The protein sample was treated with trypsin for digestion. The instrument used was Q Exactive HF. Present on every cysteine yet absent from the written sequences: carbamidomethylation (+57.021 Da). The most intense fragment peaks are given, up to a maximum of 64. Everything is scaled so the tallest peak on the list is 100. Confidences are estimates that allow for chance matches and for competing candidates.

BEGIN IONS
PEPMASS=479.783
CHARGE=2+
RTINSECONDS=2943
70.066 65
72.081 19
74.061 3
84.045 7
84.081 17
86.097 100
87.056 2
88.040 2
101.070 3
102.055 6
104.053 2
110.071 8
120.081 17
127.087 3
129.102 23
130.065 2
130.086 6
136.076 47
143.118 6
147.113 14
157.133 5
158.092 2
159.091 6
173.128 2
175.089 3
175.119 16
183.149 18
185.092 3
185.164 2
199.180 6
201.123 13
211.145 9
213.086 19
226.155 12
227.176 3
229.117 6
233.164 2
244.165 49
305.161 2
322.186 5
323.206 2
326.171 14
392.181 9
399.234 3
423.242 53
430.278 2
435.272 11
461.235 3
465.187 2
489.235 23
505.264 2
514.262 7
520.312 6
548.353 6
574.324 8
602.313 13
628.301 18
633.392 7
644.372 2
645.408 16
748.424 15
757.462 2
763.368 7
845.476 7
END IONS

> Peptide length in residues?
Peptide length = 8 residues.

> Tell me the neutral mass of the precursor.
957.551 Da, calculated as (m/z − 1.00728) × 2.

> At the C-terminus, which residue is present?
K, lysine.

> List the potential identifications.
LPDIYIPK, probability 99%

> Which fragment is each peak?
y(1) +K (147.11) | y(2) +P (244.17) | y(4) +YI (520.31) | y(5) +I (633.39) | y(6) +D (748.42) | y(7) +P (845.48) | y(7)++ (423.24) | b(2) +LP (211.15) | b(3) +D (326.17) | b(5) +IY (602.31) | y(1)-H2O (129.10) | y(1)-NH3 (130.09) | y(2)-H2O (226.16) | a(2) (183.15) | a(5) (574.32) | internal PD-CO (185.09) | internal DI-CO (201.12) | internal PD (213.09) | internal DI (229.12) | internal DIY (392.18) | internal PDIY (489.24) | internal DIYI (505.26) | Imm-P (70.07) | Imm-K-NH3 (84.08) | Imm-L/I (86.10) | Imm-D (88.04) | Imm-Y (136.08)